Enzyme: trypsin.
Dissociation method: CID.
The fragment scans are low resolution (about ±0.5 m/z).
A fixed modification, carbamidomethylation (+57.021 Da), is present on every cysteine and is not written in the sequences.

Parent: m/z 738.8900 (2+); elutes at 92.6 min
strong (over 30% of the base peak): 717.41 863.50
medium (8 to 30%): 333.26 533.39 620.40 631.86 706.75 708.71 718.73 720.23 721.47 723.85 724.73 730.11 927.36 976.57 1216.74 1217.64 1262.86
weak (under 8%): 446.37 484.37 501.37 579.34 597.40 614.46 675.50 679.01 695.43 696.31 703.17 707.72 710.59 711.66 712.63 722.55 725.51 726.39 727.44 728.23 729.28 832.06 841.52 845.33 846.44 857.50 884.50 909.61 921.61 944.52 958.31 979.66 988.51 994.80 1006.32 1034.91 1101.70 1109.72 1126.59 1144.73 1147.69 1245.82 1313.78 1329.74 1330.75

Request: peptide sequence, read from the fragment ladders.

The uncharged mass of the precursor at m/z 738.8900 (2+) is 1475.765 Da.

y series, read from the C-terminus, beginning at water plus a proton (19.018):
y2 333.26: +314.24 = possibly K/Q + W (order not shown)
y3 446.37: +113.11 = L/I
y4 533.39: +87.02 = S
y5 620.40: +87.01 = S
y7 863.50: +243.10 = possibly D + K/Q, or E + N, or G + W, or R + S (order not shown)
y8 976.57: +113.07 = L/I
y 1147.69: +171.12 = possibly G + N (order not shown)
y 1262.86: +115.17 = D
Step from the final y ion to the whole peptide (MH+): 213.91 = possibly D + V, or L/I + T (order not shown)

For the b series, read from the N-terminus and start from a proton (1.007):
b 501.37: +500.36 = an unresolved gap
b 614.46: +113.09 = L/I
b 857.50: +243.04 = possibly D + K/Q, or E + N, or G + W, or R + S (order not shown)
b 944.52: +87.02 = S
b 1144.73: +200.21 = possibly A + E, or L/I + S, or T + V (order not shown)
b 1330.75: +186.02 = W
Gap between the last b ion and the whole peptide (MH+, less water): 128.01 = K/Q

The steps fix [213.91 Da]D[171.12 Da]L[243.04 Da]SSLW(K/Q), where a mass stands for residues that they leave open. Each L may be isoleucine.

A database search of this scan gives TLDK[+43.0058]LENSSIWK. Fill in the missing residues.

- TL: calculated 214.132, observed 213.91
- K[+43.0058]: calculated 171.101, observed 171.12
- EN: calculated 243.086, observed 243.04
Whole peptide: calculated 1475.762 Da, measured 1475.765.

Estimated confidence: very likely
Identified fragments: 717.41 y6-NH3; 863.50 y7; 976.57 y8; 730.11 parent-H2O^2+; 620.40 y5; 631.86 y10^2+; 533.39 y4; 333.26 y2; 1262.86 y10; 1126.59 b10-H2O; 726.39 b6-NH3; 597.40 b5-NH3; 1330.75 b11; 857.50 b7; 614.46 b5; 1313.78 b11-NH3; 446.37 y3; 1144.73 b10; 501.37 b4; 1147.69 y9; 484.37 b4-NH3; 944.52 b8